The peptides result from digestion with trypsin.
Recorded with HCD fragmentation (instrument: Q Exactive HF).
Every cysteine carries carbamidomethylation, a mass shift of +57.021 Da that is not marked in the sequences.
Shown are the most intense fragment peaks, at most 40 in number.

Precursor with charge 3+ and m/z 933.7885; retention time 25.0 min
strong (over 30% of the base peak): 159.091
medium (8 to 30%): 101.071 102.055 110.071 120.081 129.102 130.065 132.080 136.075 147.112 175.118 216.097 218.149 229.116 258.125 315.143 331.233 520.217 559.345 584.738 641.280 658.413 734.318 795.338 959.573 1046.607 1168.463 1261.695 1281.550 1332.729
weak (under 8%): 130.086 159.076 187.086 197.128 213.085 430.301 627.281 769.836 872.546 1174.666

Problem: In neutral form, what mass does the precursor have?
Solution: 2798.344 Da [(m/z − 1.00728) × 3].

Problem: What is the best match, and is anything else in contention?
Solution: AGWVEHDPM[Oxidation]EIWASQSSTLVEVLAK
Assignment confidence: near certain
Other possibilities: -

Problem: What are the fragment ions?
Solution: a2 (101.07); Imm-E (102.06); Imm-H (110.07); y1-H2O (129.10); y1-NH3 (130.09); y1 (147.11); internal AS (159.08); Imm-W (159.09); internal DP (213.09); internal SQ (216.10); y2 (218.15); internal VE (229.12); internal WA (258.13); b3 (315.14); y3 (331.23); y4 (430.30); b9^2 (520.22); y5 (559.35); b10^2 (584.74); b11^2 (641.28); y6 (658.41); b12^2 (734.32); b13^2 (769.84); b7 (795.34); y8 (872.55); y9 (959.57); y10 (1046.61); b10 (1168.46); y11 (1174.67); y12 (1261.70); b11 (1281.55); y13 (1332.73)

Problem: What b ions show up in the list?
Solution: b3, b7, b9, b10, b11, b12 and b13.

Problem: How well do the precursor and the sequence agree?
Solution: The m/z calculates to 933.7935, so the error is -5.3 ppm.

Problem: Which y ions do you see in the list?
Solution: y1, y2, y3, y4, y5, y6, y8, y9, y10, y11, y12 and y13.